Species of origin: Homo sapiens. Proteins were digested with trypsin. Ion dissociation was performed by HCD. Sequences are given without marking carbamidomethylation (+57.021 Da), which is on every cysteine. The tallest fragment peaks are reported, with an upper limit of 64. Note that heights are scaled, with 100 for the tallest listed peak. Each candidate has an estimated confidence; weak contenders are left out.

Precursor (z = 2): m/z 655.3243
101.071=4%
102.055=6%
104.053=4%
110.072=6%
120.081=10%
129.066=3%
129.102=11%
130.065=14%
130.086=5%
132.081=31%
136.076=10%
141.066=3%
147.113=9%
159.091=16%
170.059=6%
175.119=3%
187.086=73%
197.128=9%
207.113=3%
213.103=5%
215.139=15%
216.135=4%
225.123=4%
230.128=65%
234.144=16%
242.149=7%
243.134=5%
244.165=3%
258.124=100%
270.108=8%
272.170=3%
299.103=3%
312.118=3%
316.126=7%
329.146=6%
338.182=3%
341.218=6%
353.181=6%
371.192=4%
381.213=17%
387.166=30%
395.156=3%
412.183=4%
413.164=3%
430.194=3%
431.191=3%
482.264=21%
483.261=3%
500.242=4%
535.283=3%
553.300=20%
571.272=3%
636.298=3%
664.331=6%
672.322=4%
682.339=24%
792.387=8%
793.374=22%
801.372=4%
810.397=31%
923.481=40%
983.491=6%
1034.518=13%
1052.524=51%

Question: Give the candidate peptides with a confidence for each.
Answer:
- AWEIQEATFSK | 0.99

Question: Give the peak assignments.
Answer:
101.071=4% immonium Q
102.055=6% immonium E
104.053=4% n/a
110.072=6% n/a
120.081=10% immonium F
129.066=3% n/a
129.102=11% y1-H2O
130.065=14% n/a
130.086=5% y1-NH3
132.081=31% n/a
136.076=10% n/a
141.066=3% n/a
147.113=9% y1
159.091=16% immonium W
170.059=6% n/a
175.119=3% n/a
187.086=73% n/a
197.128=9% n/a
207.113=3% n/a
213.103=5% n/a
215.139=15% internal EI-CO
216.135=4% y2-H2O
225.123=4% internal EI-H2O
230.128=65% a2
234.144=16% y2
242.149=7% internal IQ
243.134=5% internal EI
244.165=3% n/a
258.124=100% b2
270.108=8% n/a
272.170=3% n/a
299.103=3% n/a
312.118=3% n/a
316.126=7% internal WE
329.146=6% internal QEA
338.182=3% n/a
341.218=6% n/a
353.181=6% internal EIQ-H2O
371.192=4% internal EIQ
381.213=17% y3
387.166=30% b3
395.156=3% n/a
412.183=4% n/a
413.164=3% n/a
430.194=3% internal QEAT
431.191=3% n/a
482.264=21% y4
483.261=3% n/a
500.242=4% n/a
535.283=3% y5-H2O
553.300=20% y5
571.272=3% n/a
636.298=3% n/a
664.331=6% y6-H2O
672.322=4% n/a
682.339=24% y6
792.387=8% y7-H2O
793.374=22% y7-NH3
801.372=4% n/a
810.397=31% y7
923.481=40% y8
983.491=6% n/a
1034.518=13% y9-H2O
1052.524=51% y9